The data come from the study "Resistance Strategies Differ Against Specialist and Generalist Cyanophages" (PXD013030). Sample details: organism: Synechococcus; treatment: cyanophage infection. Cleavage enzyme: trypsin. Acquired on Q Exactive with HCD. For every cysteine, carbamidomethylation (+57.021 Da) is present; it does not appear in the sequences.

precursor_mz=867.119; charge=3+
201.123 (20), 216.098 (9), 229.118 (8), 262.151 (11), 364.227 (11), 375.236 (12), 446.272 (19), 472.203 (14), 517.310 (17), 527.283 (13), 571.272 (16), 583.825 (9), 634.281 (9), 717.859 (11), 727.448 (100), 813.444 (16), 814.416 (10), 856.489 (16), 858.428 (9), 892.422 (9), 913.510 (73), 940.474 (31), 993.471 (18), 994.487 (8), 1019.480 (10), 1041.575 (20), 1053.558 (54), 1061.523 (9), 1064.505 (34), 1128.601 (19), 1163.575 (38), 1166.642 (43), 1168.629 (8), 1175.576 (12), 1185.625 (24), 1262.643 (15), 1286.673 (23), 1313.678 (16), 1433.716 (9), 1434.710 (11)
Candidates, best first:
1. DLPDRETLLLM(+15.99)TGSQGEPLAALSR (99%)
Mods: oxidation on M11
Theoretical neutral mass: 2598.3323 Da
Share of listed intensity explained: 70%
Cleavages seen: 15 of 23
Measured neutral mass: 2598.335 Da
Residues the ladder does not order: D1-L2, P3-L8, P18-L19, S23-R24
Fragment assignments:
727.45	y7
913.51	y9
1053.56	b9
1166.64	b10
940.47	b8
1185.63	y12
1286.67	y13
201.12	a2
1041.58	y10
1128.60	y11
446.27	y4
517.31	y5
1313.68	b11
856.49	y8
527.28	b9^2
375.24	y3
262.15	y2
364.23	y7^2
1434.71	y14+i
216.10	int SQ
1433.72	y14
583.83	b10^2
229.12	b2